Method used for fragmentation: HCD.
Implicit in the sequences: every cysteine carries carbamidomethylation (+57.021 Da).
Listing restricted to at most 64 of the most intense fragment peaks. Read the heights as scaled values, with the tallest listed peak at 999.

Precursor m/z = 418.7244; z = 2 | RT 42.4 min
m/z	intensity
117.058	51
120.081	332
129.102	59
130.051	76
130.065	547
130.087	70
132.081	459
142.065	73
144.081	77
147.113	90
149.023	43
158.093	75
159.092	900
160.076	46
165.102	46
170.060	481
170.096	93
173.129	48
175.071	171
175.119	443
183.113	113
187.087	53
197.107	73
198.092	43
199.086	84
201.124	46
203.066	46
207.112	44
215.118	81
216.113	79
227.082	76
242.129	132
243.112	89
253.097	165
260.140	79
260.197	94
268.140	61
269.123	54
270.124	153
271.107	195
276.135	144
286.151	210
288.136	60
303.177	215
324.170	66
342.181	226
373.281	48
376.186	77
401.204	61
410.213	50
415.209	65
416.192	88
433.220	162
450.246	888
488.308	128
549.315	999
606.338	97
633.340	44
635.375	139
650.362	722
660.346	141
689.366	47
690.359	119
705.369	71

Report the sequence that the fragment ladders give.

Precursor neutral mass is 835.434 Da (m/z 418.7244, charge state 2+).

y ladder as read from the C-terminus, with water plus a proton (19.018) as the base:
y1 175.119: +156.101 = R
y2 303.177: +128.058 = Q
y3 450.246: +147.069 = F
y4 549.315: +99.069 = V
y5 650.362: +101.047 = T
Last y -> MH+ (whole peptide): 186.08 = W

The peptide matched here is WTVFQR; its mass is calculated as 835.434 Da.

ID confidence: 99%
Interpreted peaks:
175.119  y1
303.177  y2
450.246  y3
549.315  y4
650.362  y5
288.136  b2
158.093  y1-NH3
286.151  y2-NH3
433.220  y3-NH3
633.340  y5-NH3
270.124  b2-H2O
260.140  a2
410.213  prec-NH3²⁺
173.129  int. TV-CO
183.113  int. TV-H2O
201.124  int. TV
276.135  int. FQ
120.081  imm F
159.092  imm W